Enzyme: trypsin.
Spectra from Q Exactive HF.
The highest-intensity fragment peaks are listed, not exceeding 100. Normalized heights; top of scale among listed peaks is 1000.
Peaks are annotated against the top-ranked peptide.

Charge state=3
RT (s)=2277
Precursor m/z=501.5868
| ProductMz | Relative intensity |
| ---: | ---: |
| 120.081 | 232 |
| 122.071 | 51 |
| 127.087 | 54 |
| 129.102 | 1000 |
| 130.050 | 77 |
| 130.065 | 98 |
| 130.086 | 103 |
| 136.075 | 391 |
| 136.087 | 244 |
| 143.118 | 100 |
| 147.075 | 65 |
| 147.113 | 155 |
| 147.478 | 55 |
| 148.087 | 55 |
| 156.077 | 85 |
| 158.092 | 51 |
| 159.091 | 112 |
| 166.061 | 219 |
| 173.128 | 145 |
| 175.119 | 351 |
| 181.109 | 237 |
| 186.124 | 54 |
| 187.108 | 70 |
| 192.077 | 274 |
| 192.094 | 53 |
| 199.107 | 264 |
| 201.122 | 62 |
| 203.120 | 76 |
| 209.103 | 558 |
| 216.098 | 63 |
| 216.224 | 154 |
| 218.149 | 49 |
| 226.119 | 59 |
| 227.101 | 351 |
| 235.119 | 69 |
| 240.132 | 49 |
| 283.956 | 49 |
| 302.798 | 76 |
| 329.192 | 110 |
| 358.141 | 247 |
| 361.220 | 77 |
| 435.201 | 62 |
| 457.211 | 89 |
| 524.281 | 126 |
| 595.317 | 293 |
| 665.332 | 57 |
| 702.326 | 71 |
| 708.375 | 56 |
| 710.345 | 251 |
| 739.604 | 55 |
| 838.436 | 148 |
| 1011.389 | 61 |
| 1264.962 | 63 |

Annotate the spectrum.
[(175.119, "y(1) +R"), (361.220, "y(3) +SV"), (524.281, "y(4) +Y"), (595.317, "y(5) +A"), (710.345, "y(6) +D"), (838.436, "y(7) +K"), (209.103, "b(2) +AH"), (435.201, "b(4) +PE"), (158.092, "y(1)-NH3"), (181.109, "a(2)"), (358.141, "PEM internal"), (457.211, "PEMV internal"), (136.075, "imm(Y)")]

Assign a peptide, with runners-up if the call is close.
AHPEMVKDAYSVR (confident)

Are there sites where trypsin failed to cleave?
The missed-cleavage count is 1, with no cut after K7.

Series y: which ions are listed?
y1, y3, y4, y5, y6 and y7.

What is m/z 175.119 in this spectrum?
m/z 175.119 represents y(1), namely the last residue (R), charge 1+.

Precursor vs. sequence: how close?
theoretical_mz=501.5855; error=+2.5 ppm.